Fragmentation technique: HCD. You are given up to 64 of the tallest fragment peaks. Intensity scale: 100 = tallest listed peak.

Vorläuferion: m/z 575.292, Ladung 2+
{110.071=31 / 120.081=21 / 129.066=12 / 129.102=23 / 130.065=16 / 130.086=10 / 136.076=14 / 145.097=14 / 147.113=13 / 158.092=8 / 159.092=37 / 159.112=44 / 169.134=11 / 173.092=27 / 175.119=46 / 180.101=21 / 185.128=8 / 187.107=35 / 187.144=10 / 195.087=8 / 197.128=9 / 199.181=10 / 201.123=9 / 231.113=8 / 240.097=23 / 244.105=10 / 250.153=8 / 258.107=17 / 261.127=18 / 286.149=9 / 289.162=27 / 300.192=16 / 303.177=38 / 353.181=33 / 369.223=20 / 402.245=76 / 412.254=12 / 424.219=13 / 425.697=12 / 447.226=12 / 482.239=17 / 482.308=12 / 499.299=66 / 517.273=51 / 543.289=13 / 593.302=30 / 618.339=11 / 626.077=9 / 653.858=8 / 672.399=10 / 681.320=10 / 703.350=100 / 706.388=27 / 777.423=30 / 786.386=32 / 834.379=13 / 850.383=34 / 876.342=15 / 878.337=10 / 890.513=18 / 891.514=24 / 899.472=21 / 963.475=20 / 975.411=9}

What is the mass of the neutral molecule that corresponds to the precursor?
1148.569 Da, from (m/z − 1.00728) × 2.

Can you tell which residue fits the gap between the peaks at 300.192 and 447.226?
For a gap of 147.034, the match is methionine (M) with oxidation, with residue mass 147.035.

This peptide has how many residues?
The peptide is 10 residues long.

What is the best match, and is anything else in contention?
SVIM[+15.9949]WDIGGR, 0.99

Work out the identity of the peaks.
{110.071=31 ? / 120.081=21 ? / 129.066=12 ? / 129.102=23 ? / 130.065=16 ? / 130.086=10 ? / 136.076=14 ? / 145.097=14 ? / 147.113=13 ? / 158.092=8 y1-NH3 / 159.092=37 immonium W / 159.112=44 a2 / 169.134=11 ? / 173.092=27 ? / 175.119=46 y1 / 180.101=21 ? / 185.128=8 ? / 187.107=35 b2 / 187.144=10 ? / 195.087=8 ? / 197.128=9 ? / 199.181=10 ? / 201.123=9 ? / 231.113=8 ? / 240.097=23 ? / 244.105=10 ? / 250.153=8 ? / 258.107=17 ? / 261.127=18 ? / 286.149=9 ? / 289.162=27 y3 / 300.192=16 b3 / 303.177=38 ? / 353.181=33 ? / 369.223=20 ? / 402.245=76 y4 / 412.254=12 ? / 424.219=13 ? / 425.697=12 y7^2 / 447.226=12 b4 / 482.239=17 y8^2 / 482.308=12 ? / 499.299=66 ? / 517.273=51 y5 / 543.289=13 p-CH4SO^2 / 593.302=30 ? / 618.339=11 ? / 626.077=9 ? / 653.858=8 ? / 672.399=10 ? / 681.320=10 ? / 703.350=100 y6 / 706.388=27 ? / 777.423=30 ? / 786.386=32 y7-CH4SO / 834.379=13 ? / 850.383=34 y7 / 876.342=15 ? / 878.337=10 ? / 890.513=18 ? / 891.514=24 ? / 899.472=21 y8-CH4SO / 963.475=20 y8 / 975.411=9 ?}